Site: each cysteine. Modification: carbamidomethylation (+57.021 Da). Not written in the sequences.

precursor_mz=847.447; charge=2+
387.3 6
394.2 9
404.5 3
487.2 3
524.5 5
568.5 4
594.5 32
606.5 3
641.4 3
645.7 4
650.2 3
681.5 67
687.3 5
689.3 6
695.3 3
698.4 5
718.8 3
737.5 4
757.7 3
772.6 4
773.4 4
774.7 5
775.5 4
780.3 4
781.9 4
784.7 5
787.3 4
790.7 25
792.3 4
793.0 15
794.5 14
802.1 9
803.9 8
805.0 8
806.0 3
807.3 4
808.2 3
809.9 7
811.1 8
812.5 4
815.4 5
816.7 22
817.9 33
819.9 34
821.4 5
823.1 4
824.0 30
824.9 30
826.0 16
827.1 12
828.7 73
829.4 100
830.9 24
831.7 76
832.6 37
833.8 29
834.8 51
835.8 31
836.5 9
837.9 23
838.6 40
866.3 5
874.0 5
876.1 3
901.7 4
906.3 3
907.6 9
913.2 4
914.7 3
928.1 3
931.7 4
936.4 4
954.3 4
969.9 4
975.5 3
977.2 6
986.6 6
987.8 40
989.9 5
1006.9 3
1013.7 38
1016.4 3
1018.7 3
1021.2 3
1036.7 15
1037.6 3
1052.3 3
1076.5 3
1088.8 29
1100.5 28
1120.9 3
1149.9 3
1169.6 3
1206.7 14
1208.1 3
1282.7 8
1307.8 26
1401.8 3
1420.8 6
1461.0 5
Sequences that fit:
#1 CLITGLELLSSLCSK	firm
PTMs: only the fixed ones
Theoretical neutral mass: 1692.8790 Da
Backbone bonds with an ion: 9 of 14
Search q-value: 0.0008
Taxon: Saccharomyces cerevisiae
Order not fixed by the main ion series: C1-L2, G5-L6, S11-L12, C13-K15
Fragment matches: b3 387.3 | y3 394.2 | y5 594.5 | y6 681.5 | y7 794.5 | precursor-H2O++ 838.6 | y8 907.6 | b9 1013.7 | y9-H2O 1018.7 | y9 1036.7 | y9 iso1 1037.6 | y11 1206.7 | b12-H2O 1282.7 | y12 1307.8 | y13 1420.8

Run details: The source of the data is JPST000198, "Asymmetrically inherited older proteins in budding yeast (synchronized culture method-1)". The sample analysed here came from Saccharomyces cerevisiae. The study looks for older proteins that are asymmetrically kept by budding yeast mother cells during division. Cells were synchronized in G1 with alpha-factor mating pheromone, then grown through one cycle while newly made proteins were labelled with a stable isotope amino acid. Mother and daughter cells were then separated and analysed in three datasets, each split into fractions. The sample: material: mother cells; treatment: alpha-factor synchronization; time: one cell cycle after G1 release; fraction: fraction 9. The digesting enzyme was trypsin. Recorded on LTQ Orbitrap. Low-resolution MS/MS; allow 0.5 m/z on fragment masses.